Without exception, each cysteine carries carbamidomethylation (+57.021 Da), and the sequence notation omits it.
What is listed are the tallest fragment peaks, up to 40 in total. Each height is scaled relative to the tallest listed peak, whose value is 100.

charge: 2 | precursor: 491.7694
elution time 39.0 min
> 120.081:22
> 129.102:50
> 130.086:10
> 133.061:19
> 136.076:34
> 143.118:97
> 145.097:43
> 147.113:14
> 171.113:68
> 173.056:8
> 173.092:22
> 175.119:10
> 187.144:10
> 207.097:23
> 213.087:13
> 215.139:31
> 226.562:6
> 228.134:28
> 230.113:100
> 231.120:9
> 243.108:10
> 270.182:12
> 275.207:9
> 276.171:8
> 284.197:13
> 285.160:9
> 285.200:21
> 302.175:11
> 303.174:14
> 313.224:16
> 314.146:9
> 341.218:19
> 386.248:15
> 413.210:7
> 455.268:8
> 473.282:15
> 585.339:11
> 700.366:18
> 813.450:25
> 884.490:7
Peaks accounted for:
133.061  y1+
230.113  y2+
171.113  b2+
228.134  b3+
341.218  b4+
213.087  y2-NH3+
143.118  a2+
313.224  a4+
270.182  int VGI
284.197  int IVA
314.146  int ANQ
231.120  y2+ isotope
Best match: AVGIVANQPN (confidence 99%)
Theoretical neutral mass: 981.5243 Da
Error: -0.1 ppm
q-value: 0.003
Precursor neutral mass: 981.524 Da
Stretches of unproven order: A1-V2, V5-Q8

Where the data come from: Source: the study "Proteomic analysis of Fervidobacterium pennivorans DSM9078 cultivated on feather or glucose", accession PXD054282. The biological source of the sample is Fervidobacterium pennivorans DSM 9078. Sample details: strain: DSM 9078; genome: CP003260. For digestion, trypsin was used. The instrument was Orbitrap Exploris 480.